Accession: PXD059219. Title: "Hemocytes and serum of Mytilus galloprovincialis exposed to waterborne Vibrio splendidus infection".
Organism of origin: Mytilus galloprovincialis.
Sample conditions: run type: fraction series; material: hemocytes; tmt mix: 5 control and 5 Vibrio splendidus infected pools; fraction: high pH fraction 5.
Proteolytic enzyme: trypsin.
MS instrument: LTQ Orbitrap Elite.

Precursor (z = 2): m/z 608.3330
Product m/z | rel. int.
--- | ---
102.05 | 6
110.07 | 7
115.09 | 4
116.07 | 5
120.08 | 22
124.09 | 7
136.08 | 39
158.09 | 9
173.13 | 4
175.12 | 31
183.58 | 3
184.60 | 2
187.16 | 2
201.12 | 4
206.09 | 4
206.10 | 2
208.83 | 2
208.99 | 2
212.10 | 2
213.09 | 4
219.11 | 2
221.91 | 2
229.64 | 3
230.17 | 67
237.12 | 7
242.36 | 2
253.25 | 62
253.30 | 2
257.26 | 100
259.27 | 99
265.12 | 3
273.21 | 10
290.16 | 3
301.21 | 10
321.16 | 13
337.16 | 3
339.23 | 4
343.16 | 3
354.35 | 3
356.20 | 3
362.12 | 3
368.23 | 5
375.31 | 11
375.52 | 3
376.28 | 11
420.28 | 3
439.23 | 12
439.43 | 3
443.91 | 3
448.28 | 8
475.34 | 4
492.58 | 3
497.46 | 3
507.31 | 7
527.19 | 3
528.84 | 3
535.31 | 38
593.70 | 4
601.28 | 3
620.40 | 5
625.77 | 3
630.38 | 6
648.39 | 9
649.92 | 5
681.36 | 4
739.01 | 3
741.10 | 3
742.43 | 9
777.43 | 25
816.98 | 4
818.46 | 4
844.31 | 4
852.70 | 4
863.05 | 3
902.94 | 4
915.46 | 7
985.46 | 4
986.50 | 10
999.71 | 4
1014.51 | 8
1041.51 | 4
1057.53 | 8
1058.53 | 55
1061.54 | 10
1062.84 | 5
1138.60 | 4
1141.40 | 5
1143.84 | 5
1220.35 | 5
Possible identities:
1. (tmt)-AFSIETYR | 98%
Precursor error: +1.3 ppm; Intensity explained: 36%; Bonds covered: 6 of 7; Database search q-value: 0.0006; Protein's organism: Mytilus galloprovincialis; Measured neutral mass: 1214.651 Da; Stretches of unproven order: T6-Y7
Ions assigned: 175.12 = y1 +R, 439.23 = y3 +TY, 681.36 = y5 +IE, 915.46 = y7 +FS, 301.21 = b1 +(tmt)-A, 448.28 = b2 +F, 535.31 = b3 +S, 648.39 = b4 +I, 777.43 = b5 +E, 158.09 = y1-NH3, 321.16 = y2-NH3, 630.38 = b4-H2O, 273.21 = a1, 420.28 = a2, 507.31 = a3, 620.40 = a4, 102.05 = imm E, 120.08 = imm F, 136.08 = imm Y, 230.17 = tag ion